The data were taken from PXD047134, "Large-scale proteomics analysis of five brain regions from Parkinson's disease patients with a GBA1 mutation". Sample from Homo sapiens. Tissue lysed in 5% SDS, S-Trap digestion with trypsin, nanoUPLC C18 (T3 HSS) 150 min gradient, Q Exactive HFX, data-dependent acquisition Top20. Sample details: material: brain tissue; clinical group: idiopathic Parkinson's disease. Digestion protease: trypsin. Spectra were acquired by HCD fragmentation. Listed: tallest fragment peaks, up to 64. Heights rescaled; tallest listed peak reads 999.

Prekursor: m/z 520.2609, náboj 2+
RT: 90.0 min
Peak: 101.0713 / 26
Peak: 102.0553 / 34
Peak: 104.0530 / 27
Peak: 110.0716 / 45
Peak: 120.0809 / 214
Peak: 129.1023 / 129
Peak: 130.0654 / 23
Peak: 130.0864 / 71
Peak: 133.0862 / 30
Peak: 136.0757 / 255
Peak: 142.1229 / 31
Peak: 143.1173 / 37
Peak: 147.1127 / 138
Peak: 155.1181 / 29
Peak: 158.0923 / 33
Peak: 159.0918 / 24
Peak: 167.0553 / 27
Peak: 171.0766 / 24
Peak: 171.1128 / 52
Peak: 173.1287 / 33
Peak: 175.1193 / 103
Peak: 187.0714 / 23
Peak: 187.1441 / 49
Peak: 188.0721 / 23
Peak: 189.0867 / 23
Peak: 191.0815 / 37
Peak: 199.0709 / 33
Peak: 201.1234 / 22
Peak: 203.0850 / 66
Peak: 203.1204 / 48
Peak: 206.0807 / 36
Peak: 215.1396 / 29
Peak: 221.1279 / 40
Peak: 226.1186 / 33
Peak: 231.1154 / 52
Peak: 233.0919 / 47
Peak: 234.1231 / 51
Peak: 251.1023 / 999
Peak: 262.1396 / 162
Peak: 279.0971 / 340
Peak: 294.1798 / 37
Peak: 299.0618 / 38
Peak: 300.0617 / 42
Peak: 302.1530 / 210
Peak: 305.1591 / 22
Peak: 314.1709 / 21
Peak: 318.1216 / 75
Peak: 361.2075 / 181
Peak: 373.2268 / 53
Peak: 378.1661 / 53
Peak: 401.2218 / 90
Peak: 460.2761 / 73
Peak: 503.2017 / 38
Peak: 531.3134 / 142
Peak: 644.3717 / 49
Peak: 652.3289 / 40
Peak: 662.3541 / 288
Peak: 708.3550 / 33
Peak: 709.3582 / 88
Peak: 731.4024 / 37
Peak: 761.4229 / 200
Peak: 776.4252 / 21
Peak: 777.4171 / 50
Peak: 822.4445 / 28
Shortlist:
1) DYVMAVVDK, 99%
Elemental formula: C46H74N10O15S
Calculated mass: 1038.5056 Da
Mass error: +1.6 ppm
Bonds covered: 7 of 8
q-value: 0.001
Source protein: Microtubule-associated protein 1B (MAP1B, P46821)
Protein positions: 1043-1051
Taxon: Homo sapiens
Neutral mass: 1038.507 Da
Cleavage: one end was not made by the enzyme
Order not fixed by the main ion series: D1-Y2
Fragment ions: imm M = 104.05; y1-H2O+ = 129.10; y1-NH3+ = 130.09; imm Y = 136.08; int(AV-CO) = 143.12; y1+ = 147.11; int(AV) = 171.11; int(MA) = 203.09; int(VM-CO) = 203.12; int(VM) = 231.12; a2+ = 251.10; y2+ = 262.14; b2+ = 279.10; int(VMA) = 302.15; int(VVD) = 314.17; y3+ = 361.21; b3+ = 378.17; int(VMAV) = 401.22; y4+ = 460.28; y5+ = 531.31; y6+ = 662.35; y7+ = 761.42